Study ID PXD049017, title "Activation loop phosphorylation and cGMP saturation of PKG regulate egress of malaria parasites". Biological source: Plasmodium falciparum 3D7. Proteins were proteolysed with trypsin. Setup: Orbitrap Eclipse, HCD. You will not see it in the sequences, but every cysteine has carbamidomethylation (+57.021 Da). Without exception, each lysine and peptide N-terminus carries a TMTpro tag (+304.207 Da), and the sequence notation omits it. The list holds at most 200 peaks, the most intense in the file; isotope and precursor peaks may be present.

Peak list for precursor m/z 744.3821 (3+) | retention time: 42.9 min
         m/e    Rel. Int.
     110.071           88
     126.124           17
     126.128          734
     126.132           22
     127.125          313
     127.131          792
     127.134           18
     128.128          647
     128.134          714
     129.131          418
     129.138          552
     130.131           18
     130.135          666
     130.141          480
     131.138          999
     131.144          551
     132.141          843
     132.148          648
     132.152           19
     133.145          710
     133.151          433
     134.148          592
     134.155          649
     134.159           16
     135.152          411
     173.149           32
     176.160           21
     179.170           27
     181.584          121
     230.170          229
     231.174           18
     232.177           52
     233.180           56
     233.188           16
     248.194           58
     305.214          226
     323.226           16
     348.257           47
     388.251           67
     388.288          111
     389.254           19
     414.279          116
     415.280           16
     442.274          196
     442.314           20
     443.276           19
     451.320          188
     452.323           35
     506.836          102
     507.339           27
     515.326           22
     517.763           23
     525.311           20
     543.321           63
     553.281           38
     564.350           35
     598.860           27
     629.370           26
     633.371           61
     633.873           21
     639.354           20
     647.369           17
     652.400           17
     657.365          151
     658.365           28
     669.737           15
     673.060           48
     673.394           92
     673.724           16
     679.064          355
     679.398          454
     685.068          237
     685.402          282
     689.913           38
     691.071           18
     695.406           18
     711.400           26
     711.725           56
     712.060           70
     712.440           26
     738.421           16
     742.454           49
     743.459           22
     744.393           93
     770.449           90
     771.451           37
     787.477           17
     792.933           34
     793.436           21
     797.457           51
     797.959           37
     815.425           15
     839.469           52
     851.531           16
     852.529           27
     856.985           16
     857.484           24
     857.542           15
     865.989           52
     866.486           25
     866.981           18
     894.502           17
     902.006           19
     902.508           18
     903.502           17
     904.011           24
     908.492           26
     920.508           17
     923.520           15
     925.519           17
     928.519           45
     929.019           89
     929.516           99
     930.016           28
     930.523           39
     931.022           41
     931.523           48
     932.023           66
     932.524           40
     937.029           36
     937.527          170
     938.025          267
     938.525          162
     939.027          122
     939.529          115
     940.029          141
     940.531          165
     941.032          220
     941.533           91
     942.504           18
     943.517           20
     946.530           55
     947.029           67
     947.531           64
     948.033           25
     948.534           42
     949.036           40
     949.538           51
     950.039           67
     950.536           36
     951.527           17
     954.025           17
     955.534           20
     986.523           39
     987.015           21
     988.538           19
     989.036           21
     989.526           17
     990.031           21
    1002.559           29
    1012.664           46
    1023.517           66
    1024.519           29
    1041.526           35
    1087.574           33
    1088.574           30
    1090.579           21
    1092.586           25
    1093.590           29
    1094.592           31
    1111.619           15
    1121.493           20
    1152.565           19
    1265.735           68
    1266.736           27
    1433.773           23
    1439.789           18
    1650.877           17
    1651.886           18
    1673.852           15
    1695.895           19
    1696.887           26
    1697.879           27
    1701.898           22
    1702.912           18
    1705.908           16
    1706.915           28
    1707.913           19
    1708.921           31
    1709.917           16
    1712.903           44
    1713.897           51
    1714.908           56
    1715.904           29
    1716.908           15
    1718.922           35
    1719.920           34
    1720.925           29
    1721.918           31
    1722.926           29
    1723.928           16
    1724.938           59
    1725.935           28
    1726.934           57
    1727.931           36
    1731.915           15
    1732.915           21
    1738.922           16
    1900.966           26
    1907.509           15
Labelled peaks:
- 451.320: y1+
- 442.314: y2++
- 1012.664: y3+
- 506.836: y3++
- 564.350: y4++
- 442.274: b1+
- 543.321: b2+
- 657.365: b3+
- 770.449: b4+
- 598.860: y5-H3PO4++
- 525.311: b2-H2O+
- 639.354: b3-H2O+
- 839.469: b5-H3PO4+
- 1121.493: b7-H3PO4+
- 414.279: a1+
- 515.326: a2+
- 629.370: a3+
- 742.454: a4+
- 711.725: p-H3PO4+++
- 110.071: imm(H)
- 305.214: tag ion
- 126.124: reporter
- 126.128: reporter
- 126.132: reporter
- 127.125: reporter
- 127.131: reporter
- 127.134: reporter
- 128.128: reporter
- 128.134: reporter
- 129.131: reporter
- 129.138: reporter
- 130.131: reporter
- 130.135: reporter
- 130.141: reporter
- 131.138: reporter
- 131.144: reporter
- 132.141: reporter
- 132.148: reporter
- 132.152: reporter
- 133.145: reporter
- 133.151: reporter
- 134.148: reporter
- 134.155: reporter
- 134.159: reporter
- 135.152: reporter
- 415.280: a1+ M+1
- 443.276: b1+ M+1
- 452.323: y1+ M+1
- 507.339: y3++ M+1
- 658.365: b3+ M+1
- 712.060: p-H3PO4+++ M+1
- 743.459: a4+ M+1
- 771.451: b4+ M+1
Possible sequences:
1. HTNIS[Phospho]S[Phospho]DEKK, 0.99
Modifications: phosphorylation on S5 and phosphorylation on S6 | Chemical formula: C71[13C]21H156N18[15N]6O34P2 | Calculated mass: 2230.1218 Da | Precursor error: +1.2 ppm | Backbone bonds with an ion: 8 of 9 | Protein: Tyrosine kinase-like protein, putative (PF3D7_0211700, O96197) | Organism: Plasmodium falciparum